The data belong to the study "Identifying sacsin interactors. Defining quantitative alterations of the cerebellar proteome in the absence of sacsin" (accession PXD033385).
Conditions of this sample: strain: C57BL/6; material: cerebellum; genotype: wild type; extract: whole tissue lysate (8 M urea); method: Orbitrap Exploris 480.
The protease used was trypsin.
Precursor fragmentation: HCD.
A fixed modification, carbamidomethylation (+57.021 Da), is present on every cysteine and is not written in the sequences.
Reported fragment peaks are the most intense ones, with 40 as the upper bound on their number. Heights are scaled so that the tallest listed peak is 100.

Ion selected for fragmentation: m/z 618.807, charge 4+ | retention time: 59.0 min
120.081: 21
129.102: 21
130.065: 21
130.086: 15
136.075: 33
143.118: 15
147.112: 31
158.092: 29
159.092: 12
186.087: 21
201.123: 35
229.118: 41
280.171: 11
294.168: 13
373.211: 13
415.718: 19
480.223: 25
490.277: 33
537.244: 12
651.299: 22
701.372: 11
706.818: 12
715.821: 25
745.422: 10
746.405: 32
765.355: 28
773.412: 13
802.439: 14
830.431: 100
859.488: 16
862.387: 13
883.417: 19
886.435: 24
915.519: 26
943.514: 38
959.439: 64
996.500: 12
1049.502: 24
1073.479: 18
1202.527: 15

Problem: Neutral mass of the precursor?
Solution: Using (m/z − 1.00728) × 4, the mass is 2471.199 Da.

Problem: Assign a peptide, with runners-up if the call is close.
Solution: GRLYPWGIVEVENPGHCDFVK
Assignment confidence: 99%

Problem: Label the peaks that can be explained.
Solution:
  120.081 Imm-F
  129.102 y1-H2O+
  130.086 y1-NH3+
  136.075 Imm-Y
  147.112 y1+
  159.092 Imm-W
  201.123 VE-CO internal
  229.118 VE internal
  294.168 b5++
  415.718 b7++
  480.223 y8++
  490.277 b4+
  537.244 y9++
  651.299 y11++
  706.818 y12-H2O++
  715.821 y12++
  765.355 y13++
  773.412 b6+
  802.439 a7+
  830.431 b7+
  862.387 y7+
  915.519 a8+
  943.514 b8+
  959.439 y8+
  1073.479 y9+
  1202.527 y10+

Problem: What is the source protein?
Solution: Septin-4 (SEPTIN4, O43236, Homo sapiens), residues 362 to 382; number of other genes with the same peptide: 1.

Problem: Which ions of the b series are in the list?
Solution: b4, b5, b6, b7 and b8.

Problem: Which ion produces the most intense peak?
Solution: That's b7+ at m/z 830.431, in other words the first 7 residues (GRLYPWG), charge 1+.

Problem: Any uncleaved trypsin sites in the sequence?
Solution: No cut occurred after R2, so the count is 1.